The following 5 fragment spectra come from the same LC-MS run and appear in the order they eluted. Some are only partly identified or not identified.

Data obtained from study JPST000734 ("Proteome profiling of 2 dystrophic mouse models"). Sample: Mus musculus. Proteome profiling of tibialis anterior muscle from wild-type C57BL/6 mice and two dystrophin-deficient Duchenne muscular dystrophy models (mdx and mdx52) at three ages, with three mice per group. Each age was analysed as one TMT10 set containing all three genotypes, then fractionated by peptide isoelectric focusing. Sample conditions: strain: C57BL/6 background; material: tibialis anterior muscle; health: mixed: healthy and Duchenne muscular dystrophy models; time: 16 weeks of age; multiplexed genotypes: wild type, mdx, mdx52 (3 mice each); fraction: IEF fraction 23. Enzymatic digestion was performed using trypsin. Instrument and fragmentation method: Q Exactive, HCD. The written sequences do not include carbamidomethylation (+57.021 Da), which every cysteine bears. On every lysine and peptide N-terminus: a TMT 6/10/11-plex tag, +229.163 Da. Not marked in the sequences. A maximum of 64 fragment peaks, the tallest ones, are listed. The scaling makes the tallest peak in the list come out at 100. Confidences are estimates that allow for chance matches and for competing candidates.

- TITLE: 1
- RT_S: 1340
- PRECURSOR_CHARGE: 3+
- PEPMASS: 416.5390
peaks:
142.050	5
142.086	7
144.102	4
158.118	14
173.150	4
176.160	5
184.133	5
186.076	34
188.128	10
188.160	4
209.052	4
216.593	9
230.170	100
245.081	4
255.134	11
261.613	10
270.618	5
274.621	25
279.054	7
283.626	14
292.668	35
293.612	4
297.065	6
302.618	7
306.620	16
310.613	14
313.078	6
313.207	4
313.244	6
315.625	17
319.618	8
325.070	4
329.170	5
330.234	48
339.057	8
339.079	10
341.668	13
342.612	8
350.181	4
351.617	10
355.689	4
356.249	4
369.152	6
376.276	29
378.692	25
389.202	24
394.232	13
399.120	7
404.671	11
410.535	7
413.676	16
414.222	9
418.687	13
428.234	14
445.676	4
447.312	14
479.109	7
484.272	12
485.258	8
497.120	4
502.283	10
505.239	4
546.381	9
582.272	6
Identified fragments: 376.276 is y1 +K; 447.312 is y2 +A; 546.381 is y3 +V; 350.181 is y4^2+ +D[Cation:Ca]; 378.692 is y5^2+ +G; 341.668 is y4-17^2+; 428.234 is b2-64; 485.258 is b3-64; 410.535 is precursor-18^3+; 230.170 is whole tag
Suggested sequence: M[Oxidation]DGDVAK plus a calcium ion in place of two protons (+37.947 Da), site not determined
Conf.: 40%

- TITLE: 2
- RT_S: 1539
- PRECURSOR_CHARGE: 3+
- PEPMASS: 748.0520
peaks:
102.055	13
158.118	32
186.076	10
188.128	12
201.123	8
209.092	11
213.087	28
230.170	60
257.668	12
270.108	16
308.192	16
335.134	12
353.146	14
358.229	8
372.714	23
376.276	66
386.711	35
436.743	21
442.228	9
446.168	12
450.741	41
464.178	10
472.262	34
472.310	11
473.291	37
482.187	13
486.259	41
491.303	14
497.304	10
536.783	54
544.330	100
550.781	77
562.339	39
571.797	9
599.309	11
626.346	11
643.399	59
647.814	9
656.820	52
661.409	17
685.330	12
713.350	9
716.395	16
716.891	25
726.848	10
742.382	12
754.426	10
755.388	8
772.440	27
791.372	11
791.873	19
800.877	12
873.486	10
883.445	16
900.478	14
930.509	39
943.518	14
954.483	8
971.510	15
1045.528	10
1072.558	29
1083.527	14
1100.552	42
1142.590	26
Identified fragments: 376.276 is y1 +K; 473.291 is y2 +D[Dehydrated]; 544.330 is y3 +A; 643.399 is y4 +V; 772.440 is y5 +E; 873.486 is y6 +T; 930.509 is y7 +G; 1045.528 is y8 +D; 1142.590 is y9 +P; 571.797 is y9^2+; 358.229 is b1 +Q; 257.668 is b2^2+ +R; 386.711 is b4^2+ +EE; 900.478 is b5 +Q; 450.741 is b5^2+; 971.510 is b6 +A; 486.259 is b6^2+; 1100.552 is b7 +E; 550.781 is b7^2+; 599.309 is b8^2+ +P; 656.820 is b9^2+ +D; 685.330 is b10^2+ +G; 754.426 is y5-18; 497.304 is b2-17; 626.346 is b3-17; 755.388 is b4-17; 883.445 is b5-17; 442.228 is b5-17^2+; 954.483 is b6-17; 1083.527 is b7-17; 647.814 is b9-18^2+; 726.848 is b11-18^2+; 791.372 is b12-18^2+; 943.518 is a6; 1072.558 is a7; 213.087 is internal-PD; 270.108 is internal-PDG; 102.055 is imm E; 230.170 is whole tag; 791.873 is b12-18^2+ M+1
Suggested sequence: QREEQAEPDGTEVAD[Dehydrated]K
Conf.: 45%
Not ruled out: QREEQAEPDGTE[Dehydrated]VADK (prob. 25%); QREEQAEPDGT[Dehydrated]EVADK (prob. 20%)
The peaks do not settle the modification site.

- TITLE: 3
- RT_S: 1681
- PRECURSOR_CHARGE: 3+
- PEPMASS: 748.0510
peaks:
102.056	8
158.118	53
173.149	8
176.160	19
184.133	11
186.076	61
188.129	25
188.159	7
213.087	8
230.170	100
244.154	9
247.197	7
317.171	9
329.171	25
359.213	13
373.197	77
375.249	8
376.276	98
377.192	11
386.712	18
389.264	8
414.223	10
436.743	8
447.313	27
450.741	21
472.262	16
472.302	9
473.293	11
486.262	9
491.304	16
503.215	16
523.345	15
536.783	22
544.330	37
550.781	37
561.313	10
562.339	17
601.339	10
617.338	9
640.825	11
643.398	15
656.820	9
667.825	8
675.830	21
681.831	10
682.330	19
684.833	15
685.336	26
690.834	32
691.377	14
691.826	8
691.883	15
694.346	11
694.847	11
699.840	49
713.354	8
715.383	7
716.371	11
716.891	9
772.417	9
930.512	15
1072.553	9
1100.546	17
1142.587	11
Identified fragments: 376.276 is y1 +K; 473.293 is y2 +D[Dehydrated]; 544.330 is y3 +A; 643.398 is y4 +V; 930.512 is y7 +GTE; 1142.587 is y9 +PD; 772.417 is b4; 386.712 is b4^2+; 450.741 is b5^2+ +Q; 486.262 is b6^2+ +A; 1100.546 is b7 +E; 550.781 is b7^2+; 656.820 is b9^2+ +PD; 685.336 is b10^2+ +G; 1072.553 is a7; 102.056 is imm E; 230.170 is whole tag
Suggested sequence: QREEQAEPDGTEVAD[Dehydrated]K
Conf.: 80%

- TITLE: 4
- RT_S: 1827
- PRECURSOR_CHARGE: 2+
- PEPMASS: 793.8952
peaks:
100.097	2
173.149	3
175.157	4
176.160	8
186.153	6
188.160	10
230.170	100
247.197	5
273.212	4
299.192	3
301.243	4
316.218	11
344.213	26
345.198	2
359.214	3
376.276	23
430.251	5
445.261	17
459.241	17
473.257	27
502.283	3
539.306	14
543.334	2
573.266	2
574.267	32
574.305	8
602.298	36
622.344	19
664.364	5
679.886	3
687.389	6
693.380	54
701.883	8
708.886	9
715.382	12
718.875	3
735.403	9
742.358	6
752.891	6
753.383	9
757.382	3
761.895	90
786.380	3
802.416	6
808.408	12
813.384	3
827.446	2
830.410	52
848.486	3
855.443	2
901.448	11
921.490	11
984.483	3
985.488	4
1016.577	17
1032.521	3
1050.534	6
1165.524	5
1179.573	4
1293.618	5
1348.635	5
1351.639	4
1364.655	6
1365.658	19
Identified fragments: 376.276 is y1 +K; 539.306 is y2 +M[Dioxidation]; 757.382 is y4 +AM[Oxidation]; 985.488 is y6 +LD; 344.213 is b1 +N; 473.257 is b2 +E; 602.298 is b3 +E; 715.382 is b4 +L; 830.410 is b5 +D; 901.448 is b6 +A; 622.344 is y3-64; 693.380 is y4-64; 808.408 is y5-64; 921.490 is y6-64; 1050.534 is y7-64; 1179.573 is y8-64; 813.384 is b5-17; 984.483 is b7-64; 316.218 is a1; 445.261 is a2; 574.305 is a3; 687.389 is a4; 802.416 is a5; 761.895 is precursor-64^2+; 230.170 is whole tag
Suggested sequence: NEELDAM[Oxidation]M[Dioxidation]K
Conf.: 90%
Chemical formula: C59[13C]8H113N13[15N]2O24S2

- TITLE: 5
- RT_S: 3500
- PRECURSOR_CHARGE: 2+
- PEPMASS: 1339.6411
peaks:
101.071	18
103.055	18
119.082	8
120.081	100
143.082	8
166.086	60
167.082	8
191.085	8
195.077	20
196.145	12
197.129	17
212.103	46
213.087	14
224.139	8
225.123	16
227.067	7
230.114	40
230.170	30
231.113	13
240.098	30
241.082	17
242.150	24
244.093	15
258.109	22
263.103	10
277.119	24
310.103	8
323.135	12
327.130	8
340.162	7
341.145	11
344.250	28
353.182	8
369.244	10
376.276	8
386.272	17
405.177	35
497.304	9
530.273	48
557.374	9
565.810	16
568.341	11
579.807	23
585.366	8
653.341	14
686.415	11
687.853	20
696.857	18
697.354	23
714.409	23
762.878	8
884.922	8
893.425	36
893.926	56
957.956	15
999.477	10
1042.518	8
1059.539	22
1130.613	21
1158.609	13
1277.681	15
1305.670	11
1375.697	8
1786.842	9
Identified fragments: 166.086 is y1 +F; 386.272 is b1 +R; 585.366 is b4 +AGA; 714.409 is b5 +E; 1059.539 is b9; 1158.609 is b10 +V; 1305.670 is b11 +F; 653.341 is b11^2+; 696.857 is b12^2+ +S; 277.119 is y2-18; 405.177 is y3-18; 497.304 is b3-17; 568.341 is b4-17; 1042.518 is b9-17; 687.853 is b12-18^2+; 557.374 is a4; 686.415 is a5; 1130.613 is a10; 1277.681 is a11; 240.098 is internal-GAE-18; 258.109 is internal-GAE; 101.071 is imm Q; 120.081 is imm F; 230.170 is whole tag; 697.354 is b12^2+ M+1
Suggested sequence: RAGAEGSSNVFSMFDQTQIQEF
Conf.: 90%
Chemical formula: C113[13C]4H177N30[15N]O39S | Termini: one end was not made by the enzyme